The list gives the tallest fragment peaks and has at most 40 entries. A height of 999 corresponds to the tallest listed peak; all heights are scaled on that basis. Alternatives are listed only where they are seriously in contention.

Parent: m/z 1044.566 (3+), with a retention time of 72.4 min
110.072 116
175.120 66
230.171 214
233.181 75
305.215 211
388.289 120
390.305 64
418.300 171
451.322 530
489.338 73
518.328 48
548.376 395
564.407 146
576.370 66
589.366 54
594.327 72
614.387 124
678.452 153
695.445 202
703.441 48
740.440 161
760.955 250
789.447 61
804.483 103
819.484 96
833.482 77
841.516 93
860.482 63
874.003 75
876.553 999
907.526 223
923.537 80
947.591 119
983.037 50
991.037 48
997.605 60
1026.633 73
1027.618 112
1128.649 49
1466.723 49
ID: [TMTpro]-LASIDEK[TMTpro]NWPSDEMPDFPK[TMTpro]
Reliability: very strong
Chemical formula: C123[13C]21H222N26[15N]6O42S
Calculated mass: 3130.6467 Da
Bond coverage: 11 of 18
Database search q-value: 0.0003
From protein: Rho GTPase-activating protein 1 (Arhgap1, Q5FWK3)
Protein's organism: Mus musculus
Precursor neutral mass: 3130.676 Da
Order not shown by the fragments: I4-D5, E6-N8, P10-D12, E13-M14, P15-D16
Fragment annotation:
110.072 116 none
175.120 66 none
230.171 214 none
233.181 75 none
305.215 211 cleaved tag
388.289 120 none
390.305 64 a1
418.300 171 b1
451.322 530 y1
489.338 73 b2
518.328 48 none
548.376 395 y2
564.407 146 none
576.370 66 b3
589.366 54 none
594.327 72 none
614.387 124 none
678.452 153 none
695.445 202 y3
703.441 48 none
740.440 161 b8^2+
760.955 250 none
789.447 61 none
804.483 103 b5
819.484 96 none
833.482 77 b9^2+
841.516 93 none
860.482 63 none
874.003 75 none
876.553 999 none
907.526 223 y5
923.537 80 none
947.591 119 none
983.037 50 b12^2+
991.037 48 none
997.605 60 none
1026.633 73 none
1027.618 112 none
1128.649 49 none
1466.723 49 y10

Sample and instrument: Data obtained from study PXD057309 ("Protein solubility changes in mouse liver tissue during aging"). The sample derives from Mus musculus. The sample: run type: fraction series; material: liver; fraction: 48. Protein cleavage by trypsin. How were the spectra acquired? On Orbitrap Exploris 480, using HCD.